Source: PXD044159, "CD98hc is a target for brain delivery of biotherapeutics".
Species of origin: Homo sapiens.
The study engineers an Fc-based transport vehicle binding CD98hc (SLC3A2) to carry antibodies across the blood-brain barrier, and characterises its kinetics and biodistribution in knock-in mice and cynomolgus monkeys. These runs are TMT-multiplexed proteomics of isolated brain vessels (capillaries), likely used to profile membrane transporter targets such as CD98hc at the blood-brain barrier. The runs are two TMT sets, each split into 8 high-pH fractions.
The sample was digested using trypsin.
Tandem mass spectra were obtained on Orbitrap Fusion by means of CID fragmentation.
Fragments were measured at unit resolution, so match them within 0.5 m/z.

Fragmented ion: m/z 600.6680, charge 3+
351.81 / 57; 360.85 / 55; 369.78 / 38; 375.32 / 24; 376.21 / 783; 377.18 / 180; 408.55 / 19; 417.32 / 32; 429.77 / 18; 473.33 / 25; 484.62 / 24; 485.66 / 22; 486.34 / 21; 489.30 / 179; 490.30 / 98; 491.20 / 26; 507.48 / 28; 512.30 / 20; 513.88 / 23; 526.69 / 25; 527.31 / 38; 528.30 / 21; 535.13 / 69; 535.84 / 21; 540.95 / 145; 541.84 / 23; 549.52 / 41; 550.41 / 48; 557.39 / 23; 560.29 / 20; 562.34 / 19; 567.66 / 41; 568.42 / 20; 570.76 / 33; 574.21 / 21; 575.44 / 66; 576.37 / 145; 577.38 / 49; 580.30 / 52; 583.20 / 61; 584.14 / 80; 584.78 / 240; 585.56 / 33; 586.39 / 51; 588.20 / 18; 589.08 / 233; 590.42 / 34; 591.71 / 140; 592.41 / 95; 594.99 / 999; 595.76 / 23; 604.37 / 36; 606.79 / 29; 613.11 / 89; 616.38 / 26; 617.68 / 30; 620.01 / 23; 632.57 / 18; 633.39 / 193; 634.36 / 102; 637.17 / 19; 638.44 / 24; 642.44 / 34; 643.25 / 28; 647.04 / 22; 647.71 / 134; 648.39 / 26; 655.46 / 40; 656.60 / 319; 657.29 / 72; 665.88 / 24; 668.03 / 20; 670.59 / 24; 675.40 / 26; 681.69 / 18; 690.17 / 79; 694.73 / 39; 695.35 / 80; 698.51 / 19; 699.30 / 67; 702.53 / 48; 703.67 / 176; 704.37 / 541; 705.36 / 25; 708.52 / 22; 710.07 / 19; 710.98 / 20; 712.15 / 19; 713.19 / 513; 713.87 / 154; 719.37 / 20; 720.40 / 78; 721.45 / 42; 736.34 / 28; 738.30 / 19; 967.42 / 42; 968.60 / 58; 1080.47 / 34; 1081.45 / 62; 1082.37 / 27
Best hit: YVHYFSGLLSGSIK(+229.16)
Reliability: secure
Monoisotopic mass: 1798.9821 Da; Precursor error: +0.1 ppm; Backbone bonds with an ion: 6 of 13; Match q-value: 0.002; Protein's organism: Homo sapiens; Order taken from the database: Y1-L8
Annotation:
* 376.21 = y1
* 377.18 = y1 13C
* 489.30 = y2
* 540.95 = b9(2+)
* 576.37 = y3
* 577.38 = y3 13C
* 584.78 = b10(2+)
* 594.99 = parent-H2O(3+)
* 613.11 = b11(2+)
* 616.38 = y4-NH3
* 633.39 = y4
* 634.36 = y4 13C
* 656.60 = b12(2+)
* 713.19 = b13(2+)
* 720.40 = y5
* 721.45 = y5 13C
* 967.42 = b8
* 1080.47 = b9